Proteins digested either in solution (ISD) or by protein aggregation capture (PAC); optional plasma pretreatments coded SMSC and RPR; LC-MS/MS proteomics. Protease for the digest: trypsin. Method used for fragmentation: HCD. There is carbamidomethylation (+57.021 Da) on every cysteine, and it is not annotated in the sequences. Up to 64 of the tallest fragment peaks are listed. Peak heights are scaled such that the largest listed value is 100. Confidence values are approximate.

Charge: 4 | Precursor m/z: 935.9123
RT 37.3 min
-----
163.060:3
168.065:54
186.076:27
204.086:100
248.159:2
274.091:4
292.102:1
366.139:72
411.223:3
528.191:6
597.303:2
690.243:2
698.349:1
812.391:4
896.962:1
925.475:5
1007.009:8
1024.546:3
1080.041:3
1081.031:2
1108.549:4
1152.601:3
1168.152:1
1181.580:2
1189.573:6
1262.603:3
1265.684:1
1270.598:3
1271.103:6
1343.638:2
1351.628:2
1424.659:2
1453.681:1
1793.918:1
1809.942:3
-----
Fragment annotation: HexNAc-2H2O oxonium at 168.065, HexNAc-H2O oxonium at 186.076, HexNAc oxonium at 204.086, y2 at 248.159, HexHexNAc oxonium at 366.139, y3 at 411.223, Hex2HexNAc oxonium at 528.191, y4 at 597.303, y5 at 698.349, y6 at 812.391, y7 at 925.475, Y1(2+) at 1007.009, y8 at 1024.546, Y1+Fuc(2+) at 1080.041, Y2(2+) at 1108.549, y9 at 1152.601, Y2+Fuc(2+) at 1181.580, Y3(2+) at 1189.573, y10 at 1265.684, Y4(2+) at 1270.598, Y4(2+) 13C at 1271.103, Y5(2+) at 1351.628, Y0 at 1809.942
Candidate peptides:
- LNDTTLQVLNTWYTK plus an N-glycan near 1931 Da; its composition is open, 0.90